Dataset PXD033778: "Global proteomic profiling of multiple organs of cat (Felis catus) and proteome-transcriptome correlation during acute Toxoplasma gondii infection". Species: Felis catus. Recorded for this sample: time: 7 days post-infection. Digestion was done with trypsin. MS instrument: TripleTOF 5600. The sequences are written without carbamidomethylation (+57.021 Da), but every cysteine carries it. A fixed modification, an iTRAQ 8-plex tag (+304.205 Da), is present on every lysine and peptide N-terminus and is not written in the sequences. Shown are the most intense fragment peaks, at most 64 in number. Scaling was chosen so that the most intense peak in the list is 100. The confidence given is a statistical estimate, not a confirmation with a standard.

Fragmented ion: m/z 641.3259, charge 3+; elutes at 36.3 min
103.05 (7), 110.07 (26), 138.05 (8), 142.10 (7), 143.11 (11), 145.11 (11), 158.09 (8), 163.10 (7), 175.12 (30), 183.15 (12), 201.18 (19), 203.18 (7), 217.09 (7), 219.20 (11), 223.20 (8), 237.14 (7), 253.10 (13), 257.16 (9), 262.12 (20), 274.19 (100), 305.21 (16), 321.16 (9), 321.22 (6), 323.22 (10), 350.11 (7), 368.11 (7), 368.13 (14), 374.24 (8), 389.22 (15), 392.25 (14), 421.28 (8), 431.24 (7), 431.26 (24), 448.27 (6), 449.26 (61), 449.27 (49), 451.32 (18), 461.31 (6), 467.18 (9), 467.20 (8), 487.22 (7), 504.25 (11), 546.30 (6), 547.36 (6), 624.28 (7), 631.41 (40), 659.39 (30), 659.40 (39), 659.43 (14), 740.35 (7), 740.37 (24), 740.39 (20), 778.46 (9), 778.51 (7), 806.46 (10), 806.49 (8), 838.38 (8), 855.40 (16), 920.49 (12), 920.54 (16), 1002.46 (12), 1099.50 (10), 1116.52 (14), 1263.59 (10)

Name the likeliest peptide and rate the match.
SGPLFNFDVHDDVR
Confidence in the match: 99%
Alternatives: n/a

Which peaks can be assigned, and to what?
| m/z | ion |
|---|---|
| 175.12 | y_1 |
| 274.19 | y_2 |
| 389.22 | y_3 |
| 504.25 | y_4 |
| 321.16 | y_5(2+) |
| 740.37 | y_6 |
| 855.40 | y_7 |
| 1002.46 | y_8 |
| 1116.52 | y_9 |
| 1263.59 | y_10 |
| 392.25 | b_1 |
| 449.26 | b_2 |
| 659.40 | b_4 |
| 806.46 | b_5 |
| 158.09 | y_1-NH3 |
| 257.16 | y_2-NH3 |
| 487.22 | y_4-NH3 |
| 624.28 | y_5-NH3 |
| 838.38 | y_7-NH3 |
| 431.26 | b_2-H2O |
| 421.28 | a_2 |
| 631.41 | a_4 |
| 237.14 | internal VH |
| 253.10 | internal HD |
| 262.12 | internal FN |
| 110.07 | immonium H |
| 305.21 | cleaved tag |

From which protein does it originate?
FAM50A/XAP5 C-terminal domain-containing protein (FAM50A, A0ABI7VTU7), residues 276 to 289 (other genes whose proteins hold it: 1).

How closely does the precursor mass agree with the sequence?
Error in ppm: -4.1 (calculated m/z 641.3285).

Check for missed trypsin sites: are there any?
Count: 0.